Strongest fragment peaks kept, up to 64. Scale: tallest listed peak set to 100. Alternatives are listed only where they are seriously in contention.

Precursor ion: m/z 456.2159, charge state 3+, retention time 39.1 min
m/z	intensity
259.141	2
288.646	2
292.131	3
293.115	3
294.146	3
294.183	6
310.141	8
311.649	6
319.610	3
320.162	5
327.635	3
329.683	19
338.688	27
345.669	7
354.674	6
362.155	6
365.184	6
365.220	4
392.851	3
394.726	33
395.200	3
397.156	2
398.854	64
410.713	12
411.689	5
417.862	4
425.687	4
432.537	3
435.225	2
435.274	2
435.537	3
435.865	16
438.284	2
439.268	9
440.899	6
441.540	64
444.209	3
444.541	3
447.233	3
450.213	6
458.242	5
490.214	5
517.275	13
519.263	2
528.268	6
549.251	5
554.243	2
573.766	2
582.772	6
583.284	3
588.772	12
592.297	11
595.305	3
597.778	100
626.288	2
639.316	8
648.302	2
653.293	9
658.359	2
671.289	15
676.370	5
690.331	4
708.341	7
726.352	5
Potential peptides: {"ATPSENLVPSSAR and a calcium ion in place of two protons (+37.947 Da), position not fixed by the fragments": 0.30}
Precursor neutral mass: 1365.626 Da
Assignments:
  597.778 y11 2+
  398.854 y11 3+
  517.275 y5
  588.772 y11-H2O 2+
  450.213 p-H2O 3+
  549.251 y10 2+
  365.220 y7 2+
  432.537 y12 3+
  648.302 y12 2+
  259.141 y5 2+

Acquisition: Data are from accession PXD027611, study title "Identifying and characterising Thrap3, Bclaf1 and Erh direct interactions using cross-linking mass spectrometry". Source organism: Mus musculus. Conditions of this sample: strain: mouse embryonic stem cells; material: nuclear extract; treatment: DSSO cross-linking; extract: anti-ARID1A immunoprecipitation, high-pH reversed-phase fractionated. Proteins were cut into peptides with trypsin. Run on Orbitrap Fusion Lumos, fragmented with CID.